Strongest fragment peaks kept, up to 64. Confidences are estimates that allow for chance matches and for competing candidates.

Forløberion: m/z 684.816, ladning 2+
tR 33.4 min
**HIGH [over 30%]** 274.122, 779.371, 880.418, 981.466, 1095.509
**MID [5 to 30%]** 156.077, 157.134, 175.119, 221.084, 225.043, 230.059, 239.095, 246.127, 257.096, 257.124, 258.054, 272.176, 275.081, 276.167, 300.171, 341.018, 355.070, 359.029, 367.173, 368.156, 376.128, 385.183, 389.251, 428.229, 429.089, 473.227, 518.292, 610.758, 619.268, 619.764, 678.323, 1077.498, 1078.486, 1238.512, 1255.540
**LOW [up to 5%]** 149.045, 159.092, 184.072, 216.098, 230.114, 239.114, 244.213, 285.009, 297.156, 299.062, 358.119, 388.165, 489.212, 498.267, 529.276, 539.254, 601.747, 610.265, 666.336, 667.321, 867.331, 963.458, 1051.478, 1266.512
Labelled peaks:
| m/z | ion |
|---|---|
| 175.119 | y1 |
| 216.098 | internal-NT |
| 246.127 | a2 |
| 274.122 | b2 |
| 275.081 | internal-C[Carbamidomethyl]N |
| 276.167 | y2 |
| 358.119 | internal-C[Carbamidomethyl]NT-H2O |
| 376.128 | internal-C[Carbamidomethyl]NT |
| 388.165 | b3 |
| 389.251 | y3 |
| 489.212 | b4 |
| 518.292 | y4 |
| 539.254 | y9-H2O++ |
| 619.268 | y10-H2O++ |
| 619.764 | y10-NH3++ |
| 678.323 | y5 |
| 779.371 | y6 |
| 880.418 | y7 |
| 963.458 | y8-H2O |
| 981.466 | y8 |
| 1077.498 | y9-H2O |
| 1078.486 | y9-NH3 |
| 1095.509 | y9 |
| 1238.512 | y10-NH3 |
| 1255.540 | y10 |
Proposed peptide: IC[Carbamidomethyl]NTTTC[Carbamidomethyl]EITR
Confidence: 99%
Formula: C53H93N17O21S2; Theoretical neutral mass: 1367.6173 Da; Intensity explained: 63%; Protein: Coronin (EHI_083590, C4M943); Position in protein: 299-309; Precursor neutral mass: 1367.617 Da; Stretches of unproven order: none

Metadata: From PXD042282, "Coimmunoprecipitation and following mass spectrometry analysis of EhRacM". Species: Entamoeba histolytica HM-1:IMSS. Sample conditions: strain: HM-1:IMSS; material: trophozoites; genotype: empty vector (pEhEx-HA mock); treatment: DSP crosslinking; medium: BIS medium; extract: anti-HA co-immunoprecipitation eluate. Protein digestion was performed with trypsin. The data come from Orbitrap Fusion Lumos.